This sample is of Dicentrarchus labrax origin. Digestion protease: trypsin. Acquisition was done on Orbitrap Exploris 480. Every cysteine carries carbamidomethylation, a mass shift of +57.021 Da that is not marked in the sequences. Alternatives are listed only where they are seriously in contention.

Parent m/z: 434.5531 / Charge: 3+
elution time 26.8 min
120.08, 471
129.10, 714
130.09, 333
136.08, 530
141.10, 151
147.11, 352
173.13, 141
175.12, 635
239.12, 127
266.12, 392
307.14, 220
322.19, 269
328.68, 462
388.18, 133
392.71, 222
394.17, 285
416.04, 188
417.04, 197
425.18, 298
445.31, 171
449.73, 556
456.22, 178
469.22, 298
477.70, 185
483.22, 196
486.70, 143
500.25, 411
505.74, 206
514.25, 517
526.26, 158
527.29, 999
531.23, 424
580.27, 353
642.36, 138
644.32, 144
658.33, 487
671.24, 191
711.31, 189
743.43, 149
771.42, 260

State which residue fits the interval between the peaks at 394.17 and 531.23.
It works out to 137.06, which fits histidine (H) (residue mass 137.06).

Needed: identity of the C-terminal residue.
Lysine, K.

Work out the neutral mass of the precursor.
Neutral mass = 3 × (m/z − 1.00728) = 1300.637 Da.

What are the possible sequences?
RAIADMLHSCK 0.99

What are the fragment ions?
b5	527.29
y1-H2O	129.10
b6	658.33
y4	531.23
y4^2	266.12
y1	147.11
y1-NH3	130.09
internal-MLHS	469.22
y3	394.17
b7	771.42
y2	307.14
a7	743.43
y5	644.32
y6^2	388.18

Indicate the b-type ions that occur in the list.
b5, b6 and b7.

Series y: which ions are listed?
y1, y2, y3, y4, y5 and y6.